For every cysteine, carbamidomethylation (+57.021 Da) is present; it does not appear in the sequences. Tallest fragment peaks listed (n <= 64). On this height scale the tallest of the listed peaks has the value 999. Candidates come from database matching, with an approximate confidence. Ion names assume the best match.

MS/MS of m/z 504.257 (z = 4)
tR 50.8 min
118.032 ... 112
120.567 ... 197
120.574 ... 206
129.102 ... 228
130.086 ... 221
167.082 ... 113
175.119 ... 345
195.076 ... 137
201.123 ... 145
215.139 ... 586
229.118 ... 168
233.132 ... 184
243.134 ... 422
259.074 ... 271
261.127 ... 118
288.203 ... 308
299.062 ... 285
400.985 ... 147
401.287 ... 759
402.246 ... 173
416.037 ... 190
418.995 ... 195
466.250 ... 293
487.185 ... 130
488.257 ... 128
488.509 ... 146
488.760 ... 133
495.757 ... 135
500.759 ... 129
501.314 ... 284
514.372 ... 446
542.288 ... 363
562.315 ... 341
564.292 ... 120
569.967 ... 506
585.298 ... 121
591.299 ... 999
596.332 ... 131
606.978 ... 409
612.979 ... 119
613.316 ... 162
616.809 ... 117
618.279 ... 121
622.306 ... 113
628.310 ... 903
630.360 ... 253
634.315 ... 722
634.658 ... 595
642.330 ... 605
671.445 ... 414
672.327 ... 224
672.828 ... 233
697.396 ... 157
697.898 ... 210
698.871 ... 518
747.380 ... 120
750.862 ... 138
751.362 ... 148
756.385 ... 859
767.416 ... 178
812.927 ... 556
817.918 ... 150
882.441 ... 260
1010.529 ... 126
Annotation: 175.119 -> y1 | 288.203 -> y2 | 402.246 -> y3 | 501.314 -> y4 | 630.360 -> y5 | 767.416 -> y6 | 882.441 -> y7 | 1010.529 -> y8 | 562.315 -> y9²⁺ | 642.330 -> y10²⁺ | 698.871 -> y11²⁺ | 466.250 -> y11³⁺ | 756.385 -> y12²⁺ | 812.927 -> y13²⁺ | 542.288 -> y13³⁺ | 591.299 -> y14³⁺ | 634.315 -> y15³⁺ | 243.134 -> b2 | 618.279 -> b5 | 747.380 -> y12-H2O²⁺ | 215.139 -> a2 | 488.257 -> precursor-CH4SO⁴⁺ | 201.123 -> internal LD-CO | 229.118 -> internal LD | 233.132 -> internal M(ox)L-CO | 261.127 -> internal M(ox)L | 488.509 -> precursor-CH4SO⁴⁺ M+1 | 488.760 -> precursor-CH4SO⁴⁺ M+2
Top hit: IEM(ox)LDLCLKDHEVNIR
Reliability: confident
Next best: none
Mods: oxidation on M3
Formula: C85H144N24O28S2
Monoisotopic mass: 2013.0023 Da
Share of listed intensity explained: 52%
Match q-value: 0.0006
Protein match: Condensin complex subunit capg-1 (capg-1, G5EFJ4)
Residues: 341-356
Organism: Caenorhabditis elegans
Measured neutral mass: 2012.999 Da
Order not shown by the fragments: none

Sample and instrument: Sample: Caenorhabditis elegans. The peptides come from proteins digested with trypsin. Spectrometer: Orbitrap Ascend.